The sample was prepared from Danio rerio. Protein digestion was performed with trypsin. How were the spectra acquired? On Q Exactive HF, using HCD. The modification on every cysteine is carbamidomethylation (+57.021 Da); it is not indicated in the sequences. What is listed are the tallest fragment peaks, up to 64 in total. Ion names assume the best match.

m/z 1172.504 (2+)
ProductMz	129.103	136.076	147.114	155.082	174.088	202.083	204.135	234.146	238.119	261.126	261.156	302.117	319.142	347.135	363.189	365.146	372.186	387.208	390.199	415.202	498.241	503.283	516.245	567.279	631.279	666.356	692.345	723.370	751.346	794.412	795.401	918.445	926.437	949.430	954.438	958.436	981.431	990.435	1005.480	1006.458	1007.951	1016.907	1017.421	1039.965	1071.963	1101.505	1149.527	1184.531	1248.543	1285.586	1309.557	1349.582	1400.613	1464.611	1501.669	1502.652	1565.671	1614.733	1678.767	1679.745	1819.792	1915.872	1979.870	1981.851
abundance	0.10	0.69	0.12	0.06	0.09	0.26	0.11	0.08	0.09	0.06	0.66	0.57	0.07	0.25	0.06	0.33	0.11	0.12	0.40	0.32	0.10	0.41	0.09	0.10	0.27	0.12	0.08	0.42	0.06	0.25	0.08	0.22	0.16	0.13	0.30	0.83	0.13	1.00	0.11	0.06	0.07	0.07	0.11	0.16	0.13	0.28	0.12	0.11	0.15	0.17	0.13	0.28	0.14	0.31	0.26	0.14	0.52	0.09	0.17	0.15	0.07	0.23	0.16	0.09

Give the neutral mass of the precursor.
Mass (neutral) 2342.993 Da, computed as (m/z − 1.00728) × 2.

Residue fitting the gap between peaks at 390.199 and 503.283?
The gap comes to 113.084. The residue that fits is leucine or isoleucine (L/I), residue mass 113.084.

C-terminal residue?
Lysine (K)

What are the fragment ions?
147.114,y1 +K
204.135,y2 +G
261.156,y3 +G
390.199,y4 +E
503.283,y5 +L
666.356,y6 +Y
723.370,y7 +G
794.412,y8 +A
954.438,y9 +C
1101.505,y10 +F
1248.543,y11 +M(+15.99)
1349.582,y12 +T
1464.611,y13 +D
1565.671,y14 +T
1678.767,y15 +I
1979.870,y18 +PGM(+15.99)
990.435,y18++
1071.963,y19++ +Y
202.083,b2 +NS
365.146,b3 +Y
129.103,y1-H2O
372.186,y4-H2O
1285.586,y12-CH4SO
1400.613,y13-CH4SO
1501.669,y14-CH4SO
1915.872,y18-CH4SO
958.436,y18-CH4SO++
981.431,y18-H2O++
1039.965,y19-CH4SO++
347.135,b3-H2O
174.088,a2
155.082,internal PG
261.126,internal YP
302.117,internal PGM(+15.99)
415.202,internal PGM(+15.99)I
631.279,internal PGM(+15.99)ITD
136.076,immonium Y

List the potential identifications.
NSYPGM(+15.99)ITDTM(+15.99)FCAGYLEGGK [firm]